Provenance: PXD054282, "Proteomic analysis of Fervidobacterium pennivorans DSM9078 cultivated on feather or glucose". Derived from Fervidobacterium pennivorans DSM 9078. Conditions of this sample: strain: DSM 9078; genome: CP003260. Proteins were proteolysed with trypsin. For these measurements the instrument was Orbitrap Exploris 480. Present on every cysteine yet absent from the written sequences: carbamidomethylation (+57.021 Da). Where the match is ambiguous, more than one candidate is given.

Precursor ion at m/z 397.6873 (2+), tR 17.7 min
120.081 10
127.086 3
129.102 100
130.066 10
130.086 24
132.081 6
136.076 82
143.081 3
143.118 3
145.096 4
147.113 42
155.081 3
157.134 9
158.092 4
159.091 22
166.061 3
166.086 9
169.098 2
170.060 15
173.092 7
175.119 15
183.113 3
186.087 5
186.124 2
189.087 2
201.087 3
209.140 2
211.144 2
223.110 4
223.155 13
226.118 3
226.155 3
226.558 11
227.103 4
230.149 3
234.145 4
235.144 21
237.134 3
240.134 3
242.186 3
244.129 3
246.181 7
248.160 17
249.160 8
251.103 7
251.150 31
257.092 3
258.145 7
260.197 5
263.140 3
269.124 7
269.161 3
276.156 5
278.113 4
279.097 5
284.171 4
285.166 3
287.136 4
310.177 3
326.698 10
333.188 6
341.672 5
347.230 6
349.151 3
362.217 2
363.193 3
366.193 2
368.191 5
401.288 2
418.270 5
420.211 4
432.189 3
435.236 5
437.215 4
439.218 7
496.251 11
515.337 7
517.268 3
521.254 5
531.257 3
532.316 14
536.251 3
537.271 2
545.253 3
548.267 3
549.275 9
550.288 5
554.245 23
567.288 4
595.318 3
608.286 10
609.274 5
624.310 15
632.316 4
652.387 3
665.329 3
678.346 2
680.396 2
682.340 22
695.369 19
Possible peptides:
1) WSTGDTK, probability 0.99
PTMs: none; Chemical formula: C34H51N9O13; Precursor error: -0.7 ppm; Share of listed intensity explained: 27%; Protein: ABC-type dipeptide transport system, periplasmic component (Ferpe_1462, H9UDD8); Species: Fervidobacterium pennivorans; Precursor neutral mass: 793.360 Da
Explained peaks:
mz,ion
129.102,y1-H2O
130.086,y1-NH3
147.113,y1
159.091,immonium W
230.149,y2-H2O
248.160,y2
363.193,y3
420.211,y4
432.189,b4
521.254,y5
608.286,y6